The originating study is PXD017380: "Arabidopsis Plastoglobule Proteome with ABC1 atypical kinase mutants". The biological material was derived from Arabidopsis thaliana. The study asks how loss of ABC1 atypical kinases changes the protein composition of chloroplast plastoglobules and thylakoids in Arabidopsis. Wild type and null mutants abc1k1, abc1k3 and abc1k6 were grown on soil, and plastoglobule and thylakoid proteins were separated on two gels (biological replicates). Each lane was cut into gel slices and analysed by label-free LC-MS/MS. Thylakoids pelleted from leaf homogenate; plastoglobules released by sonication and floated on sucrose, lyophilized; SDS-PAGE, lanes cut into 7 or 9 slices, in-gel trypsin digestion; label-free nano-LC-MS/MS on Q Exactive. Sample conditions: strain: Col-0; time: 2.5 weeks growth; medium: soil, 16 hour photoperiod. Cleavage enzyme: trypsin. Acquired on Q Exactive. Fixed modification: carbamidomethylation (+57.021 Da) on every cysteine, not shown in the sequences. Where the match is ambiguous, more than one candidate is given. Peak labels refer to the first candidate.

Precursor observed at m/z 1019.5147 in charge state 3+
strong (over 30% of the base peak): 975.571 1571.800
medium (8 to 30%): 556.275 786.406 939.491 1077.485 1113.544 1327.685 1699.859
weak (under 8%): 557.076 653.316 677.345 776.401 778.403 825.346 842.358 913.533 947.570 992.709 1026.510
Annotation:
1571.800  y15
1699.859  y17
1113.544  y11
786.406  y15^2+
1327.685  y13
939.491  y9
1026.510  y10
776.401  y8
842.358  b8
677.345  y7
825.346  b8-NH3
Matches:
- NEVNNEAAVLGFVGAPFTLSSYVIEGGSSK (90%)
PTMs: none | Formula: C136H210N34O46 | Monoisotopic mass: 3055.5138 Da | Share of listed intensity explained: 64% | Bond coverage: 9 of 29 | Observed mass: 3055.522 Da | Order not fixed by the main ion series: N1-A8, V9-V13, G14-A15, P16-F17, T18-L19, I24-K30